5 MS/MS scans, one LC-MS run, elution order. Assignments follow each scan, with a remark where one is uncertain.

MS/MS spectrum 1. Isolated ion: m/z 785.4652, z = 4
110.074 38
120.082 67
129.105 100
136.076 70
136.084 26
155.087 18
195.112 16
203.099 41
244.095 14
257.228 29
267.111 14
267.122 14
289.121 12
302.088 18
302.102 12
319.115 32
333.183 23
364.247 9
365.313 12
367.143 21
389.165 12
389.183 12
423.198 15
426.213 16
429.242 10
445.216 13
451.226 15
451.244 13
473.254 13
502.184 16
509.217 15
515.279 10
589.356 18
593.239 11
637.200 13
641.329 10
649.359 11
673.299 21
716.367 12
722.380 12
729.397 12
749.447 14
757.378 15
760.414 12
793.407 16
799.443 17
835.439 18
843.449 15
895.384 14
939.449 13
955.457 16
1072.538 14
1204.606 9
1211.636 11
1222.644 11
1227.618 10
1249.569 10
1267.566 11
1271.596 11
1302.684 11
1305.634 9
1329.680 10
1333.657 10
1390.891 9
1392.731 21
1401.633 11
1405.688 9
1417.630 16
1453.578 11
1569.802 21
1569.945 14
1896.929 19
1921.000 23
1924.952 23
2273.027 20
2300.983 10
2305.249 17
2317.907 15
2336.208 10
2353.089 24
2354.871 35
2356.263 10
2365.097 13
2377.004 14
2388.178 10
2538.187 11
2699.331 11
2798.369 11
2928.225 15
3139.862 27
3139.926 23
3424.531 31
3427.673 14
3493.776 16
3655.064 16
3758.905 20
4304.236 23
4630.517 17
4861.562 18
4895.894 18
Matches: unknown

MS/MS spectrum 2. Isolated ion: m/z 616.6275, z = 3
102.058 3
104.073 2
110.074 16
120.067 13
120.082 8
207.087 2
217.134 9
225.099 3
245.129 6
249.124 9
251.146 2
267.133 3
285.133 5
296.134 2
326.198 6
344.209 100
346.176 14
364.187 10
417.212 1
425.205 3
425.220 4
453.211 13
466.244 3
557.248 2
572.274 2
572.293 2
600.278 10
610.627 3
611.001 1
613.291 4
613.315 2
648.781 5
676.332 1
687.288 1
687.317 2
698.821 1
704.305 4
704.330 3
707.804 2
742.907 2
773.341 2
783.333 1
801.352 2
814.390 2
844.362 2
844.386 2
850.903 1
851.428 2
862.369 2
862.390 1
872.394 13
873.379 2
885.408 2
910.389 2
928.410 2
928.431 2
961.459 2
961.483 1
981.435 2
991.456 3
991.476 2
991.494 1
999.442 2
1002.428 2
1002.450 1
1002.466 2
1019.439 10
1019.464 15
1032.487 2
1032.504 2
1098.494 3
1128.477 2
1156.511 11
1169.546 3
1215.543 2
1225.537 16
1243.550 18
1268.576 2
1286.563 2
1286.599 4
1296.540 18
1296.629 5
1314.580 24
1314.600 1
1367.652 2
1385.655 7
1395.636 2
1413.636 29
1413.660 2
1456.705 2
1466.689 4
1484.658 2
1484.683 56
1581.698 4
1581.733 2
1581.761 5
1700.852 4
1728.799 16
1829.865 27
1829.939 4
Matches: none found

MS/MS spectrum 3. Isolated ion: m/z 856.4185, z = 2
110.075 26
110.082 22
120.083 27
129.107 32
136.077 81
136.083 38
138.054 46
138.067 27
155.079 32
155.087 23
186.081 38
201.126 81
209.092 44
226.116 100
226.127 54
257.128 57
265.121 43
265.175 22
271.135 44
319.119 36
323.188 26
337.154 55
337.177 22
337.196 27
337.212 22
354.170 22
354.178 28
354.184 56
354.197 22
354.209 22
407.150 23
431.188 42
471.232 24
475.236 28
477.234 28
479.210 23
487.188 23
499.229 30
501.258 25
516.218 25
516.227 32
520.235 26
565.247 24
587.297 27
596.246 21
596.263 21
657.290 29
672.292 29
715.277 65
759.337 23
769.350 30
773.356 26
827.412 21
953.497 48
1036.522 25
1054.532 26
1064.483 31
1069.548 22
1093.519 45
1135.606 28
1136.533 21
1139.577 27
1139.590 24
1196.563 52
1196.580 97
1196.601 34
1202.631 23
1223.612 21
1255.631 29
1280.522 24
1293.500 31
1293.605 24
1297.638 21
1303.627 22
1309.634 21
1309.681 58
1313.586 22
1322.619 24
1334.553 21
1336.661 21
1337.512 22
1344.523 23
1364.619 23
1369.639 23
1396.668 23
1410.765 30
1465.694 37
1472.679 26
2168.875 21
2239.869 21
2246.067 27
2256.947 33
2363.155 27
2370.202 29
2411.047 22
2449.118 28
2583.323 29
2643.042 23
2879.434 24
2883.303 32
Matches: unidentified

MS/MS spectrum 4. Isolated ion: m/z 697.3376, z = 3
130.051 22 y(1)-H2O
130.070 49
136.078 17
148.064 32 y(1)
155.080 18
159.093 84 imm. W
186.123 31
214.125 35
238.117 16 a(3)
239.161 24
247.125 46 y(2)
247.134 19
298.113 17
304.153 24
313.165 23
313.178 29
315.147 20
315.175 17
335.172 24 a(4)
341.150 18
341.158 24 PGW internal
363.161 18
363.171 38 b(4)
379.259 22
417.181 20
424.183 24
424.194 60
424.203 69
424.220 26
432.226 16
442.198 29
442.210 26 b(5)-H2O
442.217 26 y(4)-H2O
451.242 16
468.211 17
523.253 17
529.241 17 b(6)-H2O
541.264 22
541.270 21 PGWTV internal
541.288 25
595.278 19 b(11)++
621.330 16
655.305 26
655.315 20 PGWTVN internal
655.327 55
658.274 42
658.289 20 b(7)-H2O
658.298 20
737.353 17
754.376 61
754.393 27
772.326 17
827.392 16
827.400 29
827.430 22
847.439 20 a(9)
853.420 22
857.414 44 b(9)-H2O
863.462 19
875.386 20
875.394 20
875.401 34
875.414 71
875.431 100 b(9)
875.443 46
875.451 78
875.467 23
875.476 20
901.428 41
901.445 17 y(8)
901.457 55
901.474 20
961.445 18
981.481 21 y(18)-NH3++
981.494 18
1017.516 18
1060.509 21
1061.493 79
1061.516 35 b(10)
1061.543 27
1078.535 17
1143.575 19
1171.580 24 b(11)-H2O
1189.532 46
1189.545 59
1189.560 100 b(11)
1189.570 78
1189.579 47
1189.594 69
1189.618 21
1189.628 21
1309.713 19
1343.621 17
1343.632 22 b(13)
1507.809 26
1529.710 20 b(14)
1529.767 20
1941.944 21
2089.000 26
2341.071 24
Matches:
1. [-17.0265]-QPGPPSEKAWQPGWTVNVE	0.90
Protein match: B-lymphocyte antigen CD19 (CD19, P15391); Residues: 98-116

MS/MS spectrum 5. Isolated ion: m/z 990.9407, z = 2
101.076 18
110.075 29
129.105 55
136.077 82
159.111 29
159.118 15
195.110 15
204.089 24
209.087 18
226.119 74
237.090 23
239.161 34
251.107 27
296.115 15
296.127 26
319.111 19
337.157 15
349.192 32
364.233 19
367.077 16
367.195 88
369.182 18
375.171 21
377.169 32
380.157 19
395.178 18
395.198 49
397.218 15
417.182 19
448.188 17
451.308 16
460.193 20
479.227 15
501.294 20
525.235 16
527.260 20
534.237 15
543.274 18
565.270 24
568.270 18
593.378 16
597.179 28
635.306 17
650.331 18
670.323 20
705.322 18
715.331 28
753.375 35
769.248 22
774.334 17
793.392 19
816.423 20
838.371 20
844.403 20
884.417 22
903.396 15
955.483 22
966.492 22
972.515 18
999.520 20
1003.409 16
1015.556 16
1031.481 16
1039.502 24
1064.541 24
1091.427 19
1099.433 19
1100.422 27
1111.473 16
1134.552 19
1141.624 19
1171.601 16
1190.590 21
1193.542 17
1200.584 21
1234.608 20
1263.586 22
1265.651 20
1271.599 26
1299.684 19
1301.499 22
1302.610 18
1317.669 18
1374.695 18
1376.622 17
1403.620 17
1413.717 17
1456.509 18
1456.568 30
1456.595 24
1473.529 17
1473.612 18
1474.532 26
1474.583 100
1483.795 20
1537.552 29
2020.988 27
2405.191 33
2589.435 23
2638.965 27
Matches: none found

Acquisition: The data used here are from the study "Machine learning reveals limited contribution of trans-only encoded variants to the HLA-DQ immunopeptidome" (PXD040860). The sample was obtained from Homo sapiens. Recorded for this sample: run type: fraction series; strain: IHW09072; material: HLA-homozygous B lymphoblastoid cells; medium: RPMI with 15% fetal bovine serum and sodium pyruvate; extract: HLA-DQ-bound peptides (SPVL3 antibody affinity eluate); fraction: RP-HPLC fraction 24. Digestion: none; peptides measured without protease treatment. Measured on TripleTOF 5600.